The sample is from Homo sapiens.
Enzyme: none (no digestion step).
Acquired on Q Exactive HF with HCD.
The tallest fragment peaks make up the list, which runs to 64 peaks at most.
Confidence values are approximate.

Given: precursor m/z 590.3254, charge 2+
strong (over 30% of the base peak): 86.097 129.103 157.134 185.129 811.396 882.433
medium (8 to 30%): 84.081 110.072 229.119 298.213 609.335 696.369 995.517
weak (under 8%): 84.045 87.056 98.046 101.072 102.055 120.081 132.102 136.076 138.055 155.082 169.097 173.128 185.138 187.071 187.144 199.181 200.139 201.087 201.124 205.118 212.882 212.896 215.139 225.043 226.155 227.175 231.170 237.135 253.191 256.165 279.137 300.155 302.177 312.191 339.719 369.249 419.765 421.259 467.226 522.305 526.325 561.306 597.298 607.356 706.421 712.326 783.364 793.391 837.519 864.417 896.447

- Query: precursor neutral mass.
  From (m/z − 1.00728) × 2 we get 1178.636 Da.

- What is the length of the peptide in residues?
  11 residues.

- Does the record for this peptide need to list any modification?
  No modification to report.

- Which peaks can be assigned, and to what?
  {"y3": 421.26, "y4": 522.31, "y5": 609.34, "y6": 696.37, "y7": 811.40, "y8": 882.43, "y9": 995.52, "b2": 185.13, "b3": 298.21, "b4": 369.25, "y7-18": 793.39, "y8-18": 864.42, "a2": 157.13, "AD internal": 187.07, "II-28 internal": 199.18, "II internal": 227.18, "IAD internal": 300.16, "Imm-L/I": 86.10, "Imm-F": 120.08}

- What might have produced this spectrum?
  AIIADSSTFRV
Match confidence: 0.99

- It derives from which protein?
  Eukaryotic translation initiation factor 4 gamma 3 (EIF4G3, O43432), residues 1474 to 1484.

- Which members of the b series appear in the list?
  b2, b3 and b4.

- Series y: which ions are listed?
  y3, y4, y5, y6, y7, y8 and y9.